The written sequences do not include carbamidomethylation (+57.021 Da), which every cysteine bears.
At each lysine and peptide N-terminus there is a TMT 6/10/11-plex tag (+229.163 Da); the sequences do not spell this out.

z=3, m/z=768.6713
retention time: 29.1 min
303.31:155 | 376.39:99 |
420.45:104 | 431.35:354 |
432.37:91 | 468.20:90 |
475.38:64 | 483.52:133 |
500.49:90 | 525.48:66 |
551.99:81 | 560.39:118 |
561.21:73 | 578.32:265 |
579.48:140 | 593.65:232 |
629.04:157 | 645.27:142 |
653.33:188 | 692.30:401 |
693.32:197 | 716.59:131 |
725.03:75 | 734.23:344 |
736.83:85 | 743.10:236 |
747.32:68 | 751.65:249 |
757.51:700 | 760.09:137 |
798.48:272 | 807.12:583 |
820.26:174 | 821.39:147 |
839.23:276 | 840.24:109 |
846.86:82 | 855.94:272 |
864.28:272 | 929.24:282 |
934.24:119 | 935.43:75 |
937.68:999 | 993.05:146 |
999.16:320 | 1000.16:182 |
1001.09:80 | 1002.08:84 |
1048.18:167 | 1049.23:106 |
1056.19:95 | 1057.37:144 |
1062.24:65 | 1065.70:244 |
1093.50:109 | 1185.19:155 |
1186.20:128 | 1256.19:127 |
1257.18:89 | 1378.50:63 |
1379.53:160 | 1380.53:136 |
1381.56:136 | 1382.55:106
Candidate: EYMDACGEANNQNFQQR, almost certain
Modified residues: only the fixed ones; Molecular formula: C91[13C]4H143N28[15N]O34S2; Calculated mass: 2302.9898 Da; Precursor error: +1.0 ppm; Explained intensity: 52%; Bond coverage: 11 of 16; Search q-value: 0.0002; Precursor neutral mass: 2302.992 Da; Order not fixed by the main ion series: E1-A5, G7-E8
Labelled peaks:
303.31:155 <y2> | 376.39:99 <n/a> |
420.45:104 <n/a> | 431.35:354 <y3> |
432.37:91 <y3 isotope> | 468.20:90 <n/a> |
475.38:64 <n/a> | 483.52:133 <n/a> |
500.49:90 <n/a> | 525.48:66 <n/a> |
551.99:81 <n/a> | 560.39:118 <y9 2+> |
561.21:73 <n/a> | 578.32:265 <y4> |
579.48:140 <n/a> | 593.65:232 <b8 2+> |
629.04:157 <b9 2+> | 645.27:142 <n/a> |
653.33:188 <b3 or y11 2+> | 692.30:401 <y5> |
693.32:197 <y5 isotope> | 716.59:131 <n/a> |
725.03:75 <n/a> | 734.23:344 <b11-H2O 2+> |
736.83:85 <n/a> | 743.10:236 <b11 2+> |
747.32:68 <n/a> | 751.65:249 <n/a> |
757.51:700 <n/a> | 760.09:137 <n/a> |
798.48:272 <n/a> | 807.12:583 <b12 2+> |
820.26:174 <y6> | 821.39:147 <n/a> |
839.23:276 <b5> | 840.24:109 <b5 isotope> |
846.86:82 <n/a> | 855.94:272 <n/a> |
864.28:272 <b13 2+> | 929.24:282 <n/a> |
934.24:119 <y7> | 935.43:75 <y7 isotope> |
937.68:999 <b14 2+> | 993.05:146 <n/a> |
999.16:320 <b6> | 1000.16:182 <b6 isotope> |
1001.09:80 <n/a> | 1002.08:84 <n/a> |
1048.18:167 <n/a> | 1049.23:106 <n/a> |
1056.19:95 <n/a> | 1057.37:144 <n/a> |
1062.24:65 <n/a> | 1065.70:244 <b16 2+> |
1093.50:109 <n/a> | 1185.19:155 <n/a> |
1186.20:128 <n/a> | 1256.19:127 <n/a> |
1257.18:89 <n/a> | 1378.50:63 <n/a> |
1379.53:160 <n/a> | 1380.53:136 <n/a> |
1381.56:136 <n/a> | 1382.55:106 <n/a>

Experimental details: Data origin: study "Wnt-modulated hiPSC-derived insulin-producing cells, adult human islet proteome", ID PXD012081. Organism(s): Homo sapiens. Experimental condition: run type: fraction series; material: hiPSC-derived pancreatic endocrine cells and adult pancreatic islets (mixed in TMT pool); extract: basic pH reversed-phase peptide fraction. The enzyme used for digestion was trypsin. Acquisition: CID on Orbitrap Fusion. Fragment m/z values are accurate only to about 0.5.